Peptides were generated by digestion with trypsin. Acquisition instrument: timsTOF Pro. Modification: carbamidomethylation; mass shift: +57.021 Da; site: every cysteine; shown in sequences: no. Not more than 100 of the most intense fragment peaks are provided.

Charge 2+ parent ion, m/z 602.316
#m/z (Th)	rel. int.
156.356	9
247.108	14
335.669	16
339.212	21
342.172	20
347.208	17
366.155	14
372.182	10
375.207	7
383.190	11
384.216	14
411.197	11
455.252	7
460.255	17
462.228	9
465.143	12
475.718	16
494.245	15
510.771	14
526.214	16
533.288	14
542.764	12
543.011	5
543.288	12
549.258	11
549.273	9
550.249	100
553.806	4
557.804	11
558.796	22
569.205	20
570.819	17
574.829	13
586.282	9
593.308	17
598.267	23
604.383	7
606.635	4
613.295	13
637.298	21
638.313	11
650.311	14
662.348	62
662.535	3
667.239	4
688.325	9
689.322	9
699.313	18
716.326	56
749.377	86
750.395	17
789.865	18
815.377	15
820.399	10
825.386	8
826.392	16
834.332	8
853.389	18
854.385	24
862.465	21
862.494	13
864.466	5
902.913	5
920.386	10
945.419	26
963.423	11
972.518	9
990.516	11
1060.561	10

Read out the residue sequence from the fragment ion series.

The precursor at m/z 602.316, charge 2+, has a neutral mass of 1202.617 Da.

From the C-terminus, the y series, with water plus one proton (19.018) as its origin:
y ion 347.208: +328.190 = a stretch of undetermined residues
y ion 462.228: +115.020 = D
y ion 549.258: +87.030 = S
y ion 662.348: +113.090 = L/I
y ion 749.377: +87.029 = S
y ion 862.465: +113.088 = L/I
y ion 990.516: +128.051 = a gap that may be Q, or A + G (this step gives no order)
Intact peptide (MH+) less the final y ion: 213.11 = a gap that may be G + R, or N + V (this step gives no order)

Combined: {213.11}{128.051}LSLSD{328.190}. These steps give only the mass of each gap. Each L may be isoleucine.

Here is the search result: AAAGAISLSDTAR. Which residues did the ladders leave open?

213.11 Da is AAA, whose residues add up to 213.111.
128.051 Da is GA, whose residues add up to 128.059.
328.190 Da is TAR, whose residues add up to 328.186.
Its calculated mass is 1202.626 Da, and the precursor gives 1202.617.

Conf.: 0.90
Ion assignments: b5 = 342.172, y3 = 347.208, y4 = 462.228, y5 = 549.258, y12-H2O(2+) = 557.804, prec-H2O(2+) = 593.308, y6 = 662.348, y7 = 749.377, y8 = 862.465, y10-H2O = 972.518, y10 = 990.516